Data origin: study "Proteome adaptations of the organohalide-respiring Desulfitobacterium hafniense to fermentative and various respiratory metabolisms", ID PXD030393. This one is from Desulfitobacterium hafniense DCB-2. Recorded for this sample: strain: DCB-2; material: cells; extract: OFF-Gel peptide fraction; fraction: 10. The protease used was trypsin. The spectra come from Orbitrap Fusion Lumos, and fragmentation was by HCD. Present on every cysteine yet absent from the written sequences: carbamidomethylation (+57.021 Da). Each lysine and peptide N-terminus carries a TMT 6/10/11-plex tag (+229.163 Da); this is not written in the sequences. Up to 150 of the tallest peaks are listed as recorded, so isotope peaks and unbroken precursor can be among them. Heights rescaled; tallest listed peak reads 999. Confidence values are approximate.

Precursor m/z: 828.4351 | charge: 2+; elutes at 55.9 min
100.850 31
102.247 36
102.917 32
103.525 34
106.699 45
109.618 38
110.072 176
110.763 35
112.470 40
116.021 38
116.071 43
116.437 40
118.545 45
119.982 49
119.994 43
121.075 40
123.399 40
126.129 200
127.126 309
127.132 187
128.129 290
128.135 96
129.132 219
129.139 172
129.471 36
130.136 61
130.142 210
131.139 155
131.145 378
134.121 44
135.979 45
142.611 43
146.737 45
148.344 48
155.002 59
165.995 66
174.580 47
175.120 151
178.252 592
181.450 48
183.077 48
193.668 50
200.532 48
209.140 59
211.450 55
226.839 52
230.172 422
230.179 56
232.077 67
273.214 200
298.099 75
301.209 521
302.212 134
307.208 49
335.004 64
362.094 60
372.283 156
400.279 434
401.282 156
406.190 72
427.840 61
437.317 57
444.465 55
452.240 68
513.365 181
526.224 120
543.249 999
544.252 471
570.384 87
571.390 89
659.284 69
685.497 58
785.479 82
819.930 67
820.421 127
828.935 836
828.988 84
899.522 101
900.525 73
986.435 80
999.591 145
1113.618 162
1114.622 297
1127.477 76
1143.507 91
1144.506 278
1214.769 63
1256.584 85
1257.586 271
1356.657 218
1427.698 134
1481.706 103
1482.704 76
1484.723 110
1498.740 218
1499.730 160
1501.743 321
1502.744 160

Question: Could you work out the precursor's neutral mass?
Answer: 1654.856 Da, obtained as 2 × (m/z − 1.00728).

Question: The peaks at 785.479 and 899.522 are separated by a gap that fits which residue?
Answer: The gap amounts to 114.043; the matching residue is asparagine (N) at residue mass 114.043.

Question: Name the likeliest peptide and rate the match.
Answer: AVIGTNNVDHCAR 99%

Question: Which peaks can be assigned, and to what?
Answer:
m/z 543.25: y4
m/z 301.21: b1
m/z 544.25: y4 isotope
m/z 400.28: b2
m/z 230.17: intact tag
m/z 131.15: reporter
m/z 127.13: reporter
m/z 128.13: reporter
m/z 129.13: reporter
m/z 130.14: reporter
m/z 126.13: reporter
m/z 273.21: a1
m/z 127.13: reporter
m/z 513.37: b3
m/z 110.07: imm. H
m/z 129.14: reporter
m/z 1113.62: b9
m/z 372.28: a2
m/z 401.28: b2 isotope
m/z 131.14: reporter
m/z 175.12: y1
m/z 302.21: b1 isotope
m/z 526.22: y4-NH3
m/z 899.52: b7
m/z 128.14: reporter
m/z 1143.51: y10
m/z 570.38: b4
m/z 1256.58: y11
m/z 785.48: b6
m/z 900.53: b7 isotope
m/z 406.19: y3
m/z 130.14: reporter

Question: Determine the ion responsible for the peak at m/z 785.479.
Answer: m/z 785.479 corresponds to b6, i.e. the first 6 residues (AVIGTN), charge 1+.

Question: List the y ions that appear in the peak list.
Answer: y1, y3, y4, y10 and y11.

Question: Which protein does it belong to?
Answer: Formate dehydrogenase, alpha subunit (Dhaf_1398, B8FNS9), residues 339 to 351.